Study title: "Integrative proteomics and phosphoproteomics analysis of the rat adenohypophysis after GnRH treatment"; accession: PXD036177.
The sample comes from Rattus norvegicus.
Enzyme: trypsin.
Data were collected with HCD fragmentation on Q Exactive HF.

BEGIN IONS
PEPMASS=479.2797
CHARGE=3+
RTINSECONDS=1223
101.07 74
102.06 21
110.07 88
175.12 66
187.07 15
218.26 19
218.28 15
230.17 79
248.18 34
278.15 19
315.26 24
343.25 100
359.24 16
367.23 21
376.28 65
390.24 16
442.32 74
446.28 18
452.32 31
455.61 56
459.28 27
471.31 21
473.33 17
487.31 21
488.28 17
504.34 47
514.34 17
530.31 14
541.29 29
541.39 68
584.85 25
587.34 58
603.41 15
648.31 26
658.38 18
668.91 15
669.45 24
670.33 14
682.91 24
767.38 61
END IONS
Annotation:
175.12,y1 +R
541.29,y4 +TQH
670.33,y5 +E
767.38,y6 +P
343.25,b1 +(+229.16)-I
442.32,b2 +V
541.39,b3 +V
669.45,b4 +Q
315.26,a1
101.07,Q immonium
102.06,E immonium
110.07,H immonium
230.17,tag ion
Peptide: (+229.16)-IVVQPETQHR
ID confidence: 99%
Modified residues: a TMT 6/10/11-plex tag on the N-terminus
Formula: C60[13C]4H107N18[15N]O18
Precursor error: +1.9 ppm
Explained intensity: 51%
Bond coverage: 7 of 9
Observed mass: 1434.817 Da
Order not shown by the fragments: T7-H9
Looks chimeric with: (+229.16)-ASAAGAEC(+57.02)ELAR/3 at m/z 478.91, with b3 459.28, y4 488.28, b4 530.31, b5 587.34, y5 648.31, b6 658.38